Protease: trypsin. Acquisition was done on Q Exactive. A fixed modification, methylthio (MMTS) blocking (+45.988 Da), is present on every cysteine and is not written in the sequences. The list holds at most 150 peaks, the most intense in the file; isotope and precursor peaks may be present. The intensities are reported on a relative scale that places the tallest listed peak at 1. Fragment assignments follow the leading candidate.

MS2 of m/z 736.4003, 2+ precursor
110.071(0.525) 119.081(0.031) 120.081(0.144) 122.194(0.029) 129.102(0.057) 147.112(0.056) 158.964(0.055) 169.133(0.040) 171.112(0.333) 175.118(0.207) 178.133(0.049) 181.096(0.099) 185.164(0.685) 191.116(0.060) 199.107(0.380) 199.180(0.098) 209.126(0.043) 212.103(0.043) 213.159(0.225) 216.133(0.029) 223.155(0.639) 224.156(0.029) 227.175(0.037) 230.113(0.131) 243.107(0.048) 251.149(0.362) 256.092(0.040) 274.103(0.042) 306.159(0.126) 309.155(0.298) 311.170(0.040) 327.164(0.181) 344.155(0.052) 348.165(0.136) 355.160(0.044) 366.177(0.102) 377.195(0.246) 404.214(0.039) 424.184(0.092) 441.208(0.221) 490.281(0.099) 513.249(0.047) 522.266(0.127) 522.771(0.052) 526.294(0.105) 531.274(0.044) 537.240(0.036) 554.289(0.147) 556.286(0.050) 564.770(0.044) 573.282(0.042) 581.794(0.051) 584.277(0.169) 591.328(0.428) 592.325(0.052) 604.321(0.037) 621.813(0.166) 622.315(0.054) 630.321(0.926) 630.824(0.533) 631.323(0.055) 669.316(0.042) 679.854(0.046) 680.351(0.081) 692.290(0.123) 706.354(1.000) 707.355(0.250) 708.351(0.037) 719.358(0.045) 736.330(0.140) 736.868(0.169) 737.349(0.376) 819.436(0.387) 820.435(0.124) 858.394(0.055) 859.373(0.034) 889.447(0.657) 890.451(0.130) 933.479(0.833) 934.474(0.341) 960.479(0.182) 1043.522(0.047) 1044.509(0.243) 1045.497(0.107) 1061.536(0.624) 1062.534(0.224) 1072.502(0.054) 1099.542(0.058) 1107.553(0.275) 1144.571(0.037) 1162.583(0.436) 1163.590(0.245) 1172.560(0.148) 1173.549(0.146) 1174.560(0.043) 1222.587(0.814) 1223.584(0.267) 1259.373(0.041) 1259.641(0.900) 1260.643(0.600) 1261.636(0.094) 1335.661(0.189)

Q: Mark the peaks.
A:
- 175.118: y1 +R
- 306.159: y2 +M
- 377.195: y3 +A
- 490.281: y4 +L
- 591.328: y5 +T
- 706.354: y6 +D
- 819.436: y7 +I
- 933.479: y8 +N
- 1061.536: y9 +Q
- 531.274: y9^2
- 1162.583: y10 +T
- 581.794: y10^2
- 1259.641: y11 +P
- 630.321: y11^2
- 679.854: y12^2 +V
- 213.159: b2 +IV
- 1043.522: y9-H2O
- 1044.509: y9-NH3
- 522.266: y9-H2O^2
- 1144.571: y10-H2O
- 573.282: y10-NH3^2
- 621.813: y11-NH3^2
- 185.164: a2
- 171.112: int(PT-CO)
- 181.096: int(PT-H2O)
- 199.107: int(PT)
- 212.103: int(TQ-H2O)
- 230.113: int(TQ)
- 243.107: int(QN)
- 309.155: int(PTQ-H2O)
- 327.164: int(PTQ)
- 344.155: int(TQN)
- 441.208: int(PTQN)
- 554.289: int(PTQNI)
- 669.316: int(PTQNID)
- 522.771: y9-H2O^2 M+1
- 622.315: y11-NH3^2 M+1
- 630.824: y11^2 M+1
- 631.323: y11^2 M+2
- 707.355: y6 M+1
- 820.435: y7 M+1
- 934.474: y8 M+1
- 1062.534: y9 M+1
- 1163.590: y10 M+1
- 1260.643: y11 M+1
- 1261.636: y11 M+2

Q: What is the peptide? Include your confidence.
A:
  IVPTQNIDTLAMR | near certain, 99%